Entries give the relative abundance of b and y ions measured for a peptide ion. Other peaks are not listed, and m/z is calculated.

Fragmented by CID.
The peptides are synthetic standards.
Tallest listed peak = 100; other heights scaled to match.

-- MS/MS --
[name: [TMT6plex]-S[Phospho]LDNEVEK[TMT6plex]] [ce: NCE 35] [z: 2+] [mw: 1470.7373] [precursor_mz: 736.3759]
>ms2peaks
376.276	33 = y1
397.169	9 = b1
505.318	25 = y2
604.387	36 = y3
625.280	39 = b3
847.472	100 = y5
868.365	17 = b5
962.499	21 = y6
967.434	10 = b6
1075.583	32 = y7
1096.476	16 = b7

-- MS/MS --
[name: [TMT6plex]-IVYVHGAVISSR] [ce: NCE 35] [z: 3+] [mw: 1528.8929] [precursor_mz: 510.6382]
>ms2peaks
175.119	2 = y1
343.254	2 = b1
349.183	6 = y3
413.730	33 = y8 2+
421.260	55 = b5 2+
442.323	5 = b2
449.771	33 = b6 2+
462.267	22 = y4
463.264	7 = y9 2+
485.290	29 = b7 2+
534.824	26 = b8 2+
561.336	24 = y5
591.366	3 = b9 2+
594.330	2 = y11 2+
605.386	26 = b3
632.373	21 = y6
634.882	2 = b10 2+
678.398	1 = b11 2+
689.394	100 = y7
704.454	91 = b4
826.453	8 = y8

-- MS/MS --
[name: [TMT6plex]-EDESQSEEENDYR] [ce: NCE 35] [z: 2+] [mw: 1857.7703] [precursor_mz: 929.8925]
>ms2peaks
338.182	59 = y2
359.213	14 = b1
413.172	2 = y6 2+
453.209	3 = y3
474.240	37 = b2
521.210	2 = y8 2+
567.252	14 = y4
585.239	11 = y9 2+
603.282	21 = b3
628.755	4 = y10 2+
690.314	12 = b4
693.276	3 = y11 2+
696.295	20 = y5
750.790	4 = y12 2+
818.373	29 = b5
825.337	30 = y6
905.405	37 = b6
954.380	6 = y7
1034.448	16 = b7
1041.412	11 = y8
1163.490	23 = b8
1169.471	2 = y9
1256.503	23 = y10
1292.533	15 = b9
1385.545	26 = y11
1406.576	10 = b10
1500.572	5 = y12
1521.603	100 = b11
1684.666	10 = b12

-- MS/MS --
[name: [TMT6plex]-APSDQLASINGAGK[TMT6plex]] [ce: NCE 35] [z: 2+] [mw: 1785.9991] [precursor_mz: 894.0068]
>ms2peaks
301.207	23 = b1
376.276	8 = y1
398.260	1 = b2
433.297	15 = y2
473.780	2 = y8 2+
485.292	3 = b3
504.334	8 = y3
530.322	2 = y9 2+
561.356	23 = y4
594.351	2 = y10 2+
600.319	100 = b4
675.399	42 = y5
728.378	14 = b5
743.907	15 = y13 2+
788.483	17 = y6
841.462	21 = b6
875.515	40 = y7
912.499	17 = b7
946.552	35 = y8
999.531	11 = b8
1059.636	12 = y9
1112.615	8 = b9
1187.695	66 = y10
1226.658	8 = b10
1283.679	4 = b11
1302.721	3 = y11
1354.716	7 = b12
1389.754	2 = y12
1411.738	4 = b13
1486.806	44 = y13

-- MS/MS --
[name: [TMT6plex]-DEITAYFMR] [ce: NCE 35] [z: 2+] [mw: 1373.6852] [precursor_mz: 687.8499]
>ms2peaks
306.159	6 = y2
345.197	53 = b1
453.228	9 = y3
474.240	69 = b2
587.324	34 = b3
616.291	14 = y4
759.409	87 = b5
788.376	43 = y6
901.460	64 = y7
922.472	100 = b6
1030.503	57 = y8
1069.540	61 = b7
1200.581	25 = b8

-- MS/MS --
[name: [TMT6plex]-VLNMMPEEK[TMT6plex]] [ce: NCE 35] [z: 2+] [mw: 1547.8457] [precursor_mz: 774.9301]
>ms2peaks
329.239	39 = b1
376.276	19 = y1
442.323	15 = b2
505.318	21 = y2
556.366	27 = b3
634.361	3 = y3
687.406	49 = b4
731.414	100 = y4
818.447	71 = b5
862.454	34 = y5
993.495	19 = y6
1044.542	14 = b7
1107.538	30 = y7
1173.584	16 = b8
1220.622	39 = y8

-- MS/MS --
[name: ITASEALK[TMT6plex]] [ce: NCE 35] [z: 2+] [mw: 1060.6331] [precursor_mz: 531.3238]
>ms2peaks
215.139	5 = b2
286.176	3 = b3
345.223	10 = y4 2+
373.208	4 = b4
376.276	100 = y1
388.739	5 = y5 2+
424.258	11 = y6 2+
474.782	15 = y7 2+
489.360	54 = y2
502.251	22 = b5
560.397	50 = y3
573.288	18 = b6
686.372	35 = b7
689.440	14 = y4
776.472	12 = y5
847.509	11 = y6
948.556	2 = y7

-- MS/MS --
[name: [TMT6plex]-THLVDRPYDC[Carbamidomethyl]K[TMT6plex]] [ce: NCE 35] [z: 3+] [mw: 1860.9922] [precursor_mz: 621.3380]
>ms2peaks
291.184	1 = b3 2+
331.218	5 = b1
340.718	1 = b4 2+
376.276	6 = y1
398.232	4 = b5 2+
456.228	6 = y5 2+
468.277	12 = b2
476.282	21 = b6 2+
534.279	60 = y6 2+
536.306	66 = y2
581.361	10 = b3
591.792	8 = y7 2+
606.340	12 = b8 2+
641.327	9 = y8 2+
651.333	8 = y3
663.854	100 = b9 2+
680.429	6 = b4
697.869	7 = y9 2+
743.869	1 = b10 2+
766.398	27 = y10 2+
795.456	29 = b5
814.397	5 = y4
911.449	21 = y5
1067.551	3 = y6
1326.700	1 = b9

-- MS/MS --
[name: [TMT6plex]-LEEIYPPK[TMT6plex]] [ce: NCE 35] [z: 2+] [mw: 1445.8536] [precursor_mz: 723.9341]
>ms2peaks
343.254	9 = b1
376.276	39 = y1
472.297	18 = b2
473.328	19 = y2
552.811	6 = y7 2+
570.381	93 = y3
601.339	46 = b3
714.424	59 = b4
733.445	33 = y4
846.529	12 = y5
877.487	100 = b5
974.540	5 = b6
975.571	14 = y6
1104.614	12 = y7

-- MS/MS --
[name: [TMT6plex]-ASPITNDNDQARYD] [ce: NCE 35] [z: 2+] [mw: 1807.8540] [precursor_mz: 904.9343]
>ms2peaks
297.108	1 = y2
301.207	22 = b1
388.239	28 = b2
453.209	4 = y3
485.292	5 = b3
524.246	5 = y4
555.726	1 = y9 2+
598.376	18 = b4
606.250	4 = y10 2+
652.305	84 = y5
662.792	3 = y11 2+
699.424	17 = b5
711.318	4 = y12 2+
754.834	18 = y13 2+
756.884	67 = b12 2+
767.332	9 = y6
813.467	14 = b6
838.416	100 = b13 2+
881.375	72 = y7
928.494	86 = b7
996.402	9 = y8
1042.537	12 = b8
1110.445	9 = y9
1157.564	75 = b9
1211.492	14 = y10
1285.622	4 = b10
1324.576	4 = y11
1356.659	5 = b11
1421.629	22 = y12
1508.661	11 = y13

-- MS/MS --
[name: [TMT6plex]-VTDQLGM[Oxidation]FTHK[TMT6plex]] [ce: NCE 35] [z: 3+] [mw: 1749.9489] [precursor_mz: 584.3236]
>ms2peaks
257.171	29 = y2 2+
376.276	86 = y1
381.229	14 = y4 2+
483.257	29 = y6 2+
513.335	100 = y2
539.799	14 = y7 2+
545.313	57 = b3
603.829	29 = y8 2+
614.382	29 = y3
673.372	29 = b4
688.348	43 = b10 2+
761.451	29 = y4
786.456	29 = b5
843.477	29 = b6